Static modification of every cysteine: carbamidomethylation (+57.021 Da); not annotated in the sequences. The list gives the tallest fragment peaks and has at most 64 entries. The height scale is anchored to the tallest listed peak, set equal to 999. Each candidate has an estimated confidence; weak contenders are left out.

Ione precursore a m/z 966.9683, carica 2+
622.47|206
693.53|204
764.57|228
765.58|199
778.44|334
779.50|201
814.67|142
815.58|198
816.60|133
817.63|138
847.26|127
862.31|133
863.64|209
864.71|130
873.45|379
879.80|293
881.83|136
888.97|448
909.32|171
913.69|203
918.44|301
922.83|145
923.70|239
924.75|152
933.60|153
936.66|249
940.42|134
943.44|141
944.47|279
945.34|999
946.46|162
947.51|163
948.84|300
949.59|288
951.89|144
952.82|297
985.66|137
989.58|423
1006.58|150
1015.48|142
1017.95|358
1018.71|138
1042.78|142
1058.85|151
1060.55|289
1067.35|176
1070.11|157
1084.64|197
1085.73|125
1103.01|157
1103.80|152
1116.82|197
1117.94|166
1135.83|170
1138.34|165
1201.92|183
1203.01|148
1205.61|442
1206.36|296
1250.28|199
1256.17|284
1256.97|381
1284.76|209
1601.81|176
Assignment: (carb)-LSTDLDNAAATWEAVANK
Confidence in the match: tentative, 40%
Observed mass: 1931.922 Da
What each peak is:
b8 873.45
y17²⁺ 888.97
y8 918.44
b9 944.47
y9 989.58
b10 1015.48
y10 1060.55
b15 1601.81

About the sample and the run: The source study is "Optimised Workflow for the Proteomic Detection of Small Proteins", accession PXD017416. Organism(s): Bacillus subtilis subsp. subtilis str. 168. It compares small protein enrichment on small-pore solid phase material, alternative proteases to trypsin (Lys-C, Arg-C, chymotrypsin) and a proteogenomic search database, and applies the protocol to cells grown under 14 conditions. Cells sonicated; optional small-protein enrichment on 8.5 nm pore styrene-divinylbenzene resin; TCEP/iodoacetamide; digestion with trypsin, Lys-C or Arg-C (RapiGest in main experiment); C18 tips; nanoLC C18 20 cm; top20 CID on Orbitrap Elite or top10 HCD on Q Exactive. Experimental condition: strain: 168 trp+; material: cells; extract: Lys-C digest; method: LTQ Orbitrap Elite, CID. The digesting enzyme was trypsin. Fragmentation mode: CID. MS2 resolution: low (0.5 m/z tolerance).